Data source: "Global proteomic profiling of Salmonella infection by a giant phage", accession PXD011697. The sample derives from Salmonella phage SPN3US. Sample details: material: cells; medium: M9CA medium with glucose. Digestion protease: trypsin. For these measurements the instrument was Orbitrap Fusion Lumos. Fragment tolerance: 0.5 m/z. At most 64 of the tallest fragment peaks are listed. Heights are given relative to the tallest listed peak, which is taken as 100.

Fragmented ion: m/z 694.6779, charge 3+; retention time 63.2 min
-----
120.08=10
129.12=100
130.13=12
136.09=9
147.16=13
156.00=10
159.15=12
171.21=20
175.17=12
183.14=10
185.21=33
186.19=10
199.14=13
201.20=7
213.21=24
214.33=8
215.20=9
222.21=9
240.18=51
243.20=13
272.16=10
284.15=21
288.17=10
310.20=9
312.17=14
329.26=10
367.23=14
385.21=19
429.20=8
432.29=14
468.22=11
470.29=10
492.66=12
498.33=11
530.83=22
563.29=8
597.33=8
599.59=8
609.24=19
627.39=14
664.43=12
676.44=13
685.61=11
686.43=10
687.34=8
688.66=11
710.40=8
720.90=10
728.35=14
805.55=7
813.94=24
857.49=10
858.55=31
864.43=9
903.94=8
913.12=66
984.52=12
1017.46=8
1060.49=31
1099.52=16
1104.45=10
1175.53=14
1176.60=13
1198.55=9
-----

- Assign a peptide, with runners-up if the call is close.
  1. EKPTWLEVDAGKMEGTYK (0.98)

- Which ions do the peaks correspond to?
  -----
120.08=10 n/a
129.12=100 y1-H2O
130.13=12 n/a
136.09=9 Y immonium
147.16=13 y1
156.00=10 n/a
159.15=12 W immonium
171.21=20 n/a
175.17=12 n/a
183.14=10 n/a
185.21=33 n/a
186.19=10 n/a
199.14=13 n/a
201.20=7 n/a
213.21=24 n/a
214.33=8 n/a
215.20=9 n/a
222.21=9 n/a
240.18=51 b2-H2O
243.20=13 n/a
272.16=10 n/a
284.15=21 n/a
288.17=10 n/a
310.20=9 y2
312.17=14 n/a
329.26=10 n/a
367.23=14 n/a
385.21=19 n/a
429.20=8 n/a
432.29=14 n/a
468.22=11 y4
470.29=10 n/a
492.66=12 y9++ or b8++
498.33=11 n/a
530.83=22 n/a
563.29=8 n/a
597.33=8 y5
599.59=8 n/a
609.24=19 y16+++
627.39=14 n/a
664.43=12 y12++
676.44=13 n/a
685.61=11 n/a
686.43=10 n/a
687.34=8 n/a
688.66=11 n/a
710.40=8 y6-H2O
720.90=10 y13++
728.35=14 y6
805.55=7 n/a
813.94=24 y14++
857.49=10 n/a
858.55=31 n/a
864.43=9 y15++
903.94=8 y16-H2O++
913.12=66 y16++
984.52=12 y9
1017.46=8 n/a
1060.49=31 n/a
1099.52=16 y10
1104.45=10 n/a
1175.53=14 n/a
1176.60=13 n/a
1198.55=9 y11
-----

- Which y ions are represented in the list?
  y1, y2, y4, y5, y6, y9, y10, y11, y12, y13, y14, y15 and y16.

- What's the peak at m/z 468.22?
  Ion y4 is the peak at m/z 468.22: the last 4 residues (GTYK), charge 1+.

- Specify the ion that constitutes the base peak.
  That peak, m/z 129.12, is y1-H2O: the last residue (K), charge 1+ after loss of water.

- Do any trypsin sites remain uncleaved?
  1 missed, following K12.